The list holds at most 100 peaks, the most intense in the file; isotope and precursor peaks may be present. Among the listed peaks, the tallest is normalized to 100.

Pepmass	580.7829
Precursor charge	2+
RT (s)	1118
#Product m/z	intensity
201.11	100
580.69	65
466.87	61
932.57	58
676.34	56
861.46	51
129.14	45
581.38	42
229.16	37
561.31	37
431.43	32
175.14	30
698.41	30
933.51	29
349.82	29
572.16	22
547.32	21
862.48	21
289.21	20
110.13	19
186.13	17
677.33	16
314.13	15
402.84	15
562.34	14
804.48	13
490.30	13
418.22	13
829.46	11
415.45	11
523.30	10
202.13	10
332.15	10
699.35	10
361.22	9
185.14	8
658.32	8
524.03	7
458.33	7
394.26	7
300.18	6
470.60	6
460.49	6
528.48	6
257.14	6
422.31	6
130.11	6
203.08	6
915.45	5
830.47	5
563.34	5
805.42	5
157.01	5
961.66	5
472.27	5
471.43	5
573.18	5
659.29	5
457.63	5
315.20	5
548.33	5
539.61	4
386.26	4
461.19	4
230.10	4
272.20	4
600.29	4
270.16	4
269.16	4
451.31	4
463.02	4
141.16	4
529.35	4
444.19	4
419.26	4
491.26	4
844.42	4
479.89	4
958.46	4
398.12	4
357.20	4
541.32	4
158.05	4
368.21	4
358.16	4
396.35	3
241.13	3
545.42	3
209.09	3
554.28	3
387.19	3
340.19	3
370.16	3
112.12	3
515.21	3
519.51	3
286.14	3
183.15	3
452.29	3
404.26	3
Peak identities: y1 at 175.14 | a2 at 201.11 | b2 at 229.16 | y2 at 289.21 | b3 at 300.18 | b4 at 357.20 | y6²⁺ at 402.84 | y3 at 418.22 | y3 M+1 at 419.26 | y7²⁺ at 431.43 | y8²⁺ at 466.87 | y9²⁺ at 523.30 | y4 at 547.32 | y4 M+1 at 548.33 | parent-H2O²⁺ at 572.16 | y5-H2O at 658.32 | y5 at 676.34 | y5 M+1 at 677.33 | y6 at 804.48 | y6 M+1 at 805.42 | y7 at 861.46 | y7 M+1 at 862.48 | y8-NH3 at 915.45 | y8 at 932.57 | y8 M+1 at 933.51
First choice: DIAGKEEENR (high)
PTMs: none
Elemental formula: C46H77N15O20
Calculated mass: 1159.5469 Da
Mass error: +3.7 ppm
Intensity explained: 50%
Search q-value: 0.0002
From protein: Kinesin-like protein, putative (Tb11.01.2530, Q383K3)
Protein positions: 590-599
Taxon: Trypanosoma brucei
Precursor neutral mass: 1159.551 Da
Residues the ladder does not order: none

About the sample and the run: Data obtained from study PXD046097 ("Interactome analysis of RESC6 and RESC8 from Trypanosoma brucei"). Taxon: Trypanosoma brucei. Experimental condition: strain: procyclic form 29-13; material: mitochondrial extract; extract: streptavidin pulldown of biotinylated proteins; genotype: RESC8-TurboID, RESC14 RNAi. The sample was digested using trypsin. Instrument and fragmentation method: Orbitrap Fusion Lumos, HCD. Expect fragment mass errors of up to 0.5 m/z.